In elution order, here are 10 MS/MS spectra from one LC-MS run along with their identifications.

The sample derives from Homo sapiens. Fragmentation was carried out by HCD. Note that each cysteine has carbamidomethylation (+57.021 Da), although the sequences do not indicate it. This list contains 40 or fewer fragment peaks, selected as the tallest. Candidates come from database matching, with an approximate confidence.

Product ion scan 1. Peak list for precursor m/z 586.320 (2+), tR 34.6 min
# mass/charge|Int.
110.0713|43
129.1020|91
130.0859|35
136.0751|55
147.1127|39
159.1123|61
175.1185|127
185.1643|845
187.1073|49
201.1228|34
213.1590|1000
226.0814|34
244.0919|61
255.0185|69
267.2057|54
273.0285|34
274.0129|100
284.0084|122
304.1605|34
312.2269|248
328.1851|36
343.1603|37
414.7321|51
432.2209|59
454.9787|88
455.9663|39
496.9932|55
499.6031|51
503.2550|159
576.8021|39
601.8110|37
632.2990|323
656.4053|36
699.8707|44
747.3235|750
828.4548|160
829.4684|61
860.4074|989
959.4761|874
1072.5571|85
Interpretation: VLVLDEAQER, probability 0.99
Modified residues: none; Monoisotopic mass: 1170.6245 Da; Explained intensity: 78%; Organism: Homo sapiens
Fragment ions: 175.1185 = y1, 185.1643 = a2, 213.1590 = b2, 304.1605 = y2, 312.2269 = b3, 328.1851 = int(VLD), 432.2209 = y3, 503.2550 = y4, 632.2990 = y5, 747.3235 = y6, 860.4074 = y7, 959.4761 = y8, 1072.5571 = y9

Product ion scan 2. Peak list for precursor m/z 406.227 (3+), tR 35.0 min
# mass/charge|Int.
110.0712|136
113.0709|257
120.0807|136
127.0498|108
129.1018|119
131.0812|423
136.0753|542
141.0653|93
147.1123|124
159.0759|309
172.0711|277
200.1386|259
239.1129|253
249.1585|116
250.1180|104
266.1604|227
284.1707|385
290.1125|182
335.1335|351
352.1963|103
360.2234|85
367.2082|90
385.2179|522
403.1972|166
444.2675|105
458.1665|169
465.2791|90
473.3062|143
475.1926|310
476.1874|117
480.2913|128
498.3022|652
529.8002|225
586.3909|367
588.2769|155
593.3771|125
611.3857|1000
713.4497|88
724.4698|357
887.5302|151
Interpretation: GTGNYLLLTHK, probability 0.99
Modified residues: none; Monoisotopic mass: 1215.6612 Da; Explained intensity: 76%; Organism: Homo sapiens
Fragment ions: 110.0712 = Imm-H, 129.1018 = y1-H2O, 131.0812 = a2, 136.0753 = Imm-Y, 141.0653 = b2-H2O, 147.1123 = y1, 159.0759 = b2, 172.0711 = int(GN), 239.1129 = int(TH), 266.1604 = y2-H2O, 284.1707 = y2, 335.1335 = int(GNY), 352.1963 = int(LTH), 367.2082 = y3-H2O, 385.2179 = y3, 444.2675 = y7++, 465.2791 = int(LLTH), 475.1926 = b5-H2O, 480.2913 = y4-H2O, 498.3022 = y4, 529.8002 = y9++, 588.2769 = b6-H2O, 593.3771 = y5-H2O, 611.3857 = y5, 724.4698 = y6, 887.5302 = y7

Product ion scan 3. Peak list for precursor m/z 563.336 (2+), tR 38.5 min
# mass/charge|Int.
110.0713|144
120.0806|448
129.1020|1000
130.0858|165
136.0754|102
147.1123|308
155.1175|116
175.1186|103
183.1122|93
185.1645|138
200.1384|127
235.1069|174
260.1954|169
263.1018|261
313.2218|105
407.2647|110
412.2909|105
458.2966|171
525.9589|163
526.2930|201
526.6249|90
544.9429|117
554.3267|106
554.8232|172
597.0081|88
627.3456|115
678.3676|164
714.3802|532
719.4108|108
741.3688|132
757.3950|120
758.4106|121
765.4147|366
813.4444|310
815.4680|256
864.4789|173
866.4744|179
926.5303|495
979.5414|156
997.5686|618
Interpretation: KALVSGYFLK, probability 0.99
Modified residues: none; Monoisotopic mass: 1124.6594 Da; Explained intensity: 62%; Organism: Homo sapiens
Fragment ions: 120.0806 = Imm-F, 129.1020 = y1-H2O, 130.0858 = y1-NH3, 136.0754 = Imm-Y, 147.1123 = y1, 183.1122 = b2-NH3, 200.1384 = b2, 260.1954 = y2, 313.2218 = b3, 407.2647 = y3, 412.2909 = b4, 554.3267 = precursor-H2O++, 554.8232 = precursor-NH3++, 627.3456 = y5, 714.3802 = y6, 719.4108 = b7, 813.4444 = y7, 866.4744 = b8, 926.5303 = y8, 997.5686 = y9

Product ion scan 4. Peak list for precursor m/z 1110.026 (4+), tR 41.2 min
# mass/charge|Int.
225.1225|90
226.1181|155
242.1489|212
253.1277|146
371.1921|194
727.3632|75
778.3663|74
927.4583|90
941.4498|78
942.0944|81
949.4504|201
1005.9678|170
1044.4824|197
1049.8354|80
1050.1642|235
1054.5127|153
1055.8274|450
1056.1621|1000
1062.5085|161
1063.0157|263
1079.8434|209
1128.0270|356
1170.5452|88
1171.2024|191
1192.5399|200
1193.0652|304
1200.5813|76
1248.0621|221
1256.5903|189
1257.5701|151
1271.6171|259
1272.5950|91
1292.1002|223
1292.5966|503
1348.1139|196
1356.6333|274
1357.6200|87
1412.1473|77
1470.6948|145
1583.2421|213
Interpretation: LQELDQSLSGEAPQTQQAQEMLNNNIESERPGPSHQPTPH at M+1, probability 0.90
Modified residues: none; Monoisotopic mass: 4435.0735 Da; Explained intensity: 69%; Organism: Homo sapiens
Fragment ions: 225.1225 = b2-NH3, 226.1181 = y4++, 242.1489 = b2, 253.1277 = y2, 371.1921 = b3, 727.3632 = b6, 778.3663 = y14++, 1005.9678 = y18++, 1054.5127 = y10, 1055.8274 = y28+++, 1056.1621 = y28+++ M+1, 1062.5085 = y19++, 1063.0157 = y19++ M+1, 1128.0270 = y20++, 1170.5452 = y32+++, 1192.5399 = y21++, 1200.5813 = b11, 1248.0621 = y22-NH3++, 1256.5903 = y22++, 1271.6171 = b12, 1292.1002 = y23++, 1292.5966 = y23++ M+1, 1470.6948 = y26++, 1583.2421 = y28++

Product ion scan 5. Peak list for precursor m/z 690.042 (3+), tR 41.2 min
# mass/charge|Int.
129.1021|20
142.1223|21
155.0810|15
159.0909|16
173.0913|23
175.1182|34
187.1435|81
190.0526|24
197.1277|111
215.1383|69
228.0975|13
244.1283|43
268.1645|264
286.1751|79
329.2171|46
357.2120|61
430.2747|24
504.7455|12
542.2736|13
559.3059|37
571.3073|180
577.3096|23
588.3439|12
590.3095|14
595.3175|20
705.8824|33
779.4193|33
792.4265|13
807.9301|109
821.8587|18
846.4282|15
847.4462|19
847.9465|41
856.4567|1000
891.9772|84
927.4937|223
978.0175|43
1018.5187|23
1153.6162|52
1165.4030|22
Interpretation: LTAAPGFTRPPLSAEEAALR, probability 0.99
Modified residues: none; Monoisotopic mass: 2067.1113 Da; Explained intensity: 85%; Organism: Homo sapiens
Fragment ions: 155.0810 = int(PG), 173.0913 = int(TA), 175.1182 = y1, 187.1435 = a2, 197.1277 = b2-H2O, 215.1383 = b2, 244.1283 = int(TAA), 268.1645 = b3-H2O, 286.1751 = b3, 329.2171 = a4, 357.2120 = b4, 430.2747 = y4, 577.3096 = y11++, 705.8824 = y13++, 779.4193 = y14++, 807.9301 = y15++, 846.4282 = y8, 847.4462 = y16-H2O++, 847.9465 = y16-NH3++, 856.4567 = y16++, 891.9772 = y17++, 927.4937 = y18++, 978.0175 = y19++, 1153.6162 = y11

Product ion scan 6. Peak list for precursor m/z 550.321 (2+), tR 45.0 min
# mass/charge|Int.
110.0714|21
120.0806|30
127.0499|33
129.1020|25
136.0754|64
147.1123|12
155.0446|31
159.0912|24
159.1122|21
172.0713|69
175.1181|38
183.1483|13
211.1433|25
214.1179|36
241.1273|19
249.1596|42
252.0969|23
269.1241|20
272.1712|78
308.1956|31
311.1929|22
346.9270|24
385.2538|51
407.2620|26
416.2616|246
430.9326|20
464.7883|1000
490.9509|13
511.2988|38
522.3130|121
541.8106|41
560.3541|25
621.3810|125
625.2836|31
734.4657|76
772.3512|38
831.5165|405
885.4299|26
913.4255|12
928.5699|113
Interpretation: GNPPIVHIPR, probability 0.99
Modified residues: none; Monoisotopic mass: 1098.6298 Da; Explained intensity: 84%; Organism: Homo sapiens
Fragment ions: 110.0714 = Imm-H, 155.0446 = b2-NH3, 172.0713 = b2, 175.1181 = y1, 183.1483 = int(PI-CO), 211.1433 = int(PI), 241.1273 = a3, 252.0969 = b3-NH3, 269.1241 = b3, 272.1712 = y2, 308.1956 = int(PPI), 311.1929 = y5++, 385.2538 = y3, 407.2620 = int(PPIV), 416.2616 = y7++, 464.7883 = y8++, 522.3130 = y4, 541.8106 = precursor-NH3++, 560.3541 = int(PIVHI), 621.3810 = y5, 734.4657 = y6, 831.5165 = y7, 928.5699 = y8

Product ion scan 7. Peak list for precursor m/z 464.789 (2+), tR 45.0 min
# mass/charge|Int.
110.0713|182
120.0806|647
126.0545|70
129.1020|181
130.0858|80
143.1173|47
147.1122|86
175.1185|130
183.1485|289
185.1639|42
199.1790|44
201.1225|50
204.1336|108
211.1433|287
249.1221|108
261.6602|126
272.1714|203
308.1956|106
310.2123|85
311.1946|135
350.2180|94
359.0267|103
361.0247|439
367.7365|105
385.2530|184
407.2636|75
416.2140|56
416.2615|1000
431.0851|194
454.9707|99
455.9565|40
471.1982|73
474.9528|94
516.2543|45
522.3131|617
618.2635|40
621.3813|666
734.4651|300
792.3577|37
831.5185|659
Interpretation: PPIVHIPR, probability 0.99
Modified residues: none; Monoisotopic mass: 927.5654 Da; Explained intensity: 66%; Organism: Homo sapiens
Fragment ions: 110.0713 = Imm-H, 175.1185 = y1, 183.1485 = int(PI-CO), 211.1433 = int(PI), 261.6602 = y4++, 272.1714 = y2, 308.1956 = b3, 310.2123 = int(PIV), 311.1946 = y5++, 350.2180 = int(IVH), 367.7365 = y6++, 385.2530 = y3, 407.2636 = b4, 416.2615 = y7++, 522.3131 = y4, 621.3813 = y5, 734.4651 = y6, 831.5185 = y7

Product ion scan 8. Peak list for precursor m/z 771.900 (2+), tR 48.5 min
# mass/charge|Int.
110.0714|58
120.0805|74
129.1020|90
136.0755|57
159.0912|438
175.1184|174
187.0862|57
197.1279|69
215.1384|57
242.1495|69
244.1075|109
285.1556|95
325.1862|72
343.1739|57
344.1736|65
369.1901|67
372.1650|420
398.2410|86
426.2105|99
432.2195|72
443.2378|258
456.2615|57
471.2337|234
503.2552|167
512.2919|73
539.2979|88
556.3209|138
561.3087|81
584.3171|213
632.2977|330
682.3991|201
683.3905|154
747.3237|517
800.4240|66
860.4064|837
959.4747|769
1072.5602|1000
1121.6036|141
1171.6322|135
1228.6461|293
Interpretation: GAWGVLVLDEAQER, probability 0.99
Modified residues: none; Monoisotopic mass: 1541.7838 Da; Explained intensity: 80%; Organism: Homo sapiens
Fragment ions: 159.0912 = Imm-W, 175.1184 = y1, 244.1075 = int(WG), 343.1739 = int(WGV), 344.1736 = a4, 372.1650 = b4, 432.2195 = y3, 443.2378 = a5, 456.2615 = int(WGVL), 471.2337 = b5, 503.2552 = y4, 556.3209 = a6, 584.3171 = b6, 632.2977 = y5, 683.3905 = b7, 747.3237 = y6, 860.4064 = y7, 959.4747 = y8, 1072.5602 = y9, 1171.6322 = y10, 1228.6461 = y11

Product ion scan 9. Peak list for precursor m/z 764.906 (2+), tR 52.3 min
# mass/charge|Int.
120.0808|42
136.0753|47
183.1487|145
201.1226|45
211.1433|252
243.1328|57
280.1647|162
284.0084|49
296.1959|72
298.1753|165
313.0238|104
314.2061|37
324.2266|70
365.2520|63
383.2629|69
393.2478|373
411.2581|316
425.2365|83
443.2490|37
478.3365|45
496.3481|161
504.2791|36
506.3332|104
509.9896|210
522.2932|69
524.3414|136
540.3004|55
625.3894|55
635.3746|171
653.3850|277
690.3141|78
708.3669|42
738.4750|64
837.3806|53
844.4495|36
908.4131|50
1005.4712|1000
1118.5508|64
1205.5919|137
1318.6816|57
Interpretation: LPLSLPAFGSEQNR, probability 0.99
Modified residues: none; Monoisotopic mass: 1527.8045 Da; Explained intensity: 70%; Organism: Homo sapiens
Fragment ions: 120.0808 = Imm-F, 183.1487 = a2, 201.1226 = int(LS), 211.1433 = b2, 280.1647 = int(PLS-H2O), 296.1959 = int(LSL-H2O), 298.1753 = int(PLS), 314.2061 = int(LSL), 324.2266 = b3, 383.2629 = a4, 393.2478 = b4-H2O, 411.2581 = b4, 496.3481 = a5, 506.3332 = b5-H2O, 524.3414 = b5, 690.3141 = y6, 708.3669 = y13++, 837.3806 = y7, 908.4131 = y8, 1005.4712 = y9, 1118.5508 = y10, 1205.5919 = y11

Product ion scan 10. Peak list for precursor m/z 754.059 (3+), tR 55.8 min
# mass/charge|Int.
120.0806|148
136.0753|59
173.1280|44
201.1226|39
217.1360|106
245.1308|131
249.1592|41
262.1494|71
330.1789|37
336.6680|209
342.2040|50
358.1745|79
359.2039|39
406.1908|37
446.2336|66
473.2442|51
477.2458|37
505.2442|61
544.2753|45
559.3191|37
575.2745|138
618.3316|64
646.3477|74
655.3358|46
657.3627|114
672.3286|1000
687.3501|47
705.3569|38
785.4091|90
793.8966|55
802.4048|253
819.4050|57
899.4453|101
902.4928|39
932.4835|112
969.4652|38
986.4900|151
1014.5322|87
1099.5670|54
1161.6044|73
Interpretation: MLVELAPPYFLSNLPPSESR, probability 0.99
Modified residues: none; Monoisotopic mass: 2259.1609 Da; Explained intensity: 81%; Organism: Homo sapiens
Fragment ions: 120.0806 = Imm-F, 136.0753 = Imm-Y, 173.1280 = int(LS-CO), 201.1226 = int(LS), 217.1360 = a2, 245.1308 = b2, 262.1494 = y2, 336.6680 = y6++, 342.2040 = int(LVE), 358.1745 = int(PPY), 473.2442 = b4, 505.2442 = int(PPYF), 575.2745 = y5, 657.3627 = b6, 672.3286 = y6, 705.3569 = y12++, 785.4091 = y7, 793.8966 = y14-NH3++, 802.4048 = y14++, 899.4453 = y8, 969.4652 = y9-NH3, 986.4900 = y9, 1014.5322 = b9, 1099.5670 = y10, 1161.6044 = b10